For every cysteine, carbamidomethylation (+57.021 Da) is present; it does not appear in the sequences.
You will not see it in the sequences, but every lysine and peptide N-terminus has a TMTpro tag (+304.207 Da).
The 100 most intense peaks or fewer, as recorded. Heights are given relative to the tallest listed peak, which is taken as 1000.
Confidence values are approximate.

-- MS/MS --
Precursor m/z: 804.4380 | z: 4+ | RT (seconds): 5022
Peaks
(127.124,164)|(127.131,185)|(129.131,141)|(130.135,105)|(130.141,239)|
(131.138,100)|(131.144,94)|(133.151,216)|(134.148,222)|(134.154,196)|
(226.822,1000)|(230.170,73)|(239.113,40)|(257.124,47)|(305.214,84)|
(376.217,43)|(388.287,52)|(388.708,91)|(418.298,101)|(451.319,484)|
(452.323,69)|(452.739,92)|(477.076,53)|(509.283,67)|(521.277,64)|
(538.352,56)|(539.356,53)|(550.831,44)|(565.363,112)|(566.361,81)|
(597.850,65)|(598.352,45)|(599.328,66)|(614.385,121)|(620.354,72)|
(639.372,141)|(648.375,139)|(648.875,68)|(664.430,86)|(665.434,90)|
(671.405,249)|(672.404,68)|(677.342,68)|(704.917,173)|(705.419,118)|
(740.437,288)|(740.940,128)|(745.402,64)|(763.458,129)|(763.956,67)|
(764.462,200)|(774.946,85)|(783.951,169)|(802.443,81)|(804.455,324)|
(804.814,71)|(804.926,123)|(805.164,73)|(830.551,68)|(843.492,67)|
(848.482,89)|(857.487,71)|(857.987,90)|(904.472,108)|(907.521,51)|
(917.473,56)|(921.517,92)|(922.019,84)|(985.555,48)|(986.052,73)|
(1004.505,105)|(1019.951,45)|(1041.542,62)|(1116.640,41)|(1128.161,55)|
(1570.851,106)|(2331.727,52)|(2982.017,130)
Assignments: 127.12: tag reporter; 127.13: tag reporter; 129.13: tag reporter; 130.14: tag reporter; 130.14: tag reporter; 131.14: tag reporter; 131.14: tag reporter; 133.15: tag reporter; 134.15: tag reporter; 134.15: tag reporter; 305.21: intact tag; 451.32: y1; 452.32: y1 isotope; 597.85: b5(2+); 598.35: b5(2+) isotope; 614.39: y2; 639.37: b6-H2O(2+); 648.38: b6(2+); 648.88: b6(2+) isotope; 671.41: y3; 672.40: y3 isotope; 704.92: b7(2+); 705.42: b7(2+) isotope; 740.44: b8(2+); 740.94: b8(2+) isotope; 774.95: b9-H2O(2+); 783.95: b9(2+); 802.44: y4; 848.48: b10-H2O(2+); 857.49: b10(2+); 857.99: b10(2+) isotope; 917.47: y5; 921.52: b11(2+); 922.02: b11(2+) isotope; 985.56: b12(2+); 986.05: b12(2+) isotope; 1004.51: y6
Likeliest peptide: NLDDKTIASFQQQLSDMGYK, 99%
PTMs: only the fixed ones
Elemental formula: C123[13C]21H231N29[15N]6O44S
Error: +2.1 ppm
Intensity explained: 54%
Bond coverage: 14 of 19
Residues the ladder does not order: N1-K5, Q13-L14

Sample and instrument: Protein cleavage by trypsin. Instrument | Orbitrap Fusion Lumos.